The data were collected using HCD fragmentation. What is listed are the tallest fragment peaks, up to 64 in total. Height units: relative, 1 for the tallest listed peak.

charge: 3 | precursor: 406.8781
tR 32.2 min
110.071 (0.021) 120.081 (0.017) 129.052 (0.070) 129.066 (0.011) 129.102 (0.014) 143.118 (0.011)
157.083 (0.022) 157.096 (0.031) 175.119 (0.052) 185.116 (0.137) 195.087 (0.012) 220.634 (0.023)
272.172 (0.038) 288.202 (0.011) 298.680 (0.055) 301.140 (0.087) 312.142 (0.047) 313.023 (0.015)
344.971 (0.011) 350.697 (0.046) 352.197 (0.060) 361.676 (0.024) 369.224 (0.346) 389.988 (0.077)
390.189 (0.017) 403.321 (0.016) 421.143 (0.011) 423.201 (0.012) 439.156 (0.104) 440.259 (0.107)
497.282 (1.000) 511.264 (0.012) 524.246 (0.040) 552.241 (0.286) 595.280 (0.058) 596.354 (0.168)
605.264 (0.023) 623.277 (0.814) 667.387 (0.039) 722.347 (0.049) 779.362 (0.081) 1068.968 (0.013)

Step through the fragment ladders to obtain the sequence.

The precursor has m/z 406.8781 and charge 3+, which gives a neutral mass of 1217.612 Da.

y series, read from the C-terminus, starting from water plus a proton (19.018):
y1 175.119: +156.101 = R
y2 272.172: +97.053 = P
y3 369.224: +97.052 = P
y4 440.259: +71.035 = A
y5 497.282: +57.023 = G
y6 596.354: +99.072 = V
y7 667.387: +71.033 = A
Subtract the last y ion from the whole peptide (MH+): 551.23 = a gap (residues unknown)

For the b series, read from the N-terminus and start from a proton (1.007):
b2 195.087: +194.080 = possibly G + H
b4 439.156: +244.069 = possibly D + E, or M(+15.99) + P
b5 552.241: +113.085 = L/I
b6 623.277: +71.036 = A
b7 722.347: +99.070 = V
b8 779.362: +57.015 = G

The steps fix <194.080><244.069>LAVGAPPR, where a mass stands for residues that they leave open. I and L are not distinguished.

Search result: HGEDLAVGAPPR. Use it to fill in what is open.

194.080: HG, 194.080 by calculation
244.069: ED, 244.070 by calculation
The peptide's calculated mass is 1217.615 Da.

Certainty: 99%
Peak identities: 175.119 = y1; 272.172 = y2; 369.224 = y3; 185.116 = y3++; 440.259 = y4; 220.634 = y4++; 497.282 = y5; 596.354 = y6; 298.680 = y6++; 667.387 = y7; 195.087 = b2; 439.156 = b4; 552.241 = b5; 623.277 = b6; 312.142 = b6++; 722.347 = b7; 361.676 = b7++; 779.362 = b8; 390.189 = b8++; 352.197 = y3-NH3; 421.143 = b4-H2O; 605.264 = b6-H2O; 524.246 = a5; 595.280 = a6; 129.066 = int GA; 129.102 = int VG-CO; 157.096 = int VG; 110.071 = immonium H